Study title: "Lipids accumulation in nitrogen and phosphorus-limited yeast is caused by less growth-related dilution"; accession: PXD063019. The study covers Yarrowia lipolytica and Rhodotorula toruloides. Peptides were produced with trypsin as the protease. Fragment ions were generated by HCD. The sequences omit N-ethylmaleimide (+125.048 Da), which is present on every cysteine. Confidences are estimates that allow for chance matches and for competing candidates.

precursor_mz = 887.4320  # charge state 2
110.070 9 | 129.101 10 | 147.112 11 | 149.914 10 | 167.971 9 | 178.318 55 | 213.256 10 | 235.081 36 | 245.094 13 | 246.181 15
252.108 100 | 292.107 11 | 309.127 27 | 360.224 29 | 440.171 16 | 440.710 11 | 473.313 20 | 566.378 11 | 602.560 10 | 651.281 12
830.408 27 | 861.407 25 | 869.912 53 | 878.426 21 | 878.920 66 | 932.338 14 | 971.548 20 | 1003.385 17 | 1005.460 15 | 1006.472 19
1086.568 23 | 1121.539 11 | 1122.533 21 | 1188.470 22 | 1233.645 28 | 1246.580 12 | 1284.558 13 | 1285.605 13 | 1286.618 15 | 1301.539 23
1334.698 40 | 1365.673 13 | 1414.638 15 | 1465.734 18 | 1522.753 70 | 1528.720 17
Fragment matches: 147.112 [y1+ +K], 246.181 [y2+ +V], 360.224 [y3+ +N], 473.313 [y4+ +L], 971.548 [y9+], 1086.568 [y10+ +D], 1233.645 [y11+ +F], 1334.698 [y12+ +T], 1465.734 [y13+ +M], 1522.753 [y14+ +G], 830.408 [y15++ +H], 252.108 [b2+ +NH], 309.127 [b3+ +G], 440.171 [b4+ +M], 1003.385 [b9+], 1188.470 [b11+ +AN], 651.281 [b12++ +I], 1414.638 [b13+ +L], 129.101 [y1-H2O+], 235.081 [b2-NH3+], 292.107 [b3-NH3+], 878.426 [parent-H2O++], 878.920 [parent-NH3++], 110.070 [immonium H]
Putative peptide: NHGMTFDEAANILNVK (secure)
PTMs: none
Molecular formula: C76H120N22O25S
Monoisotopic mass: 1772.8516 Da
Intensity explained: 63%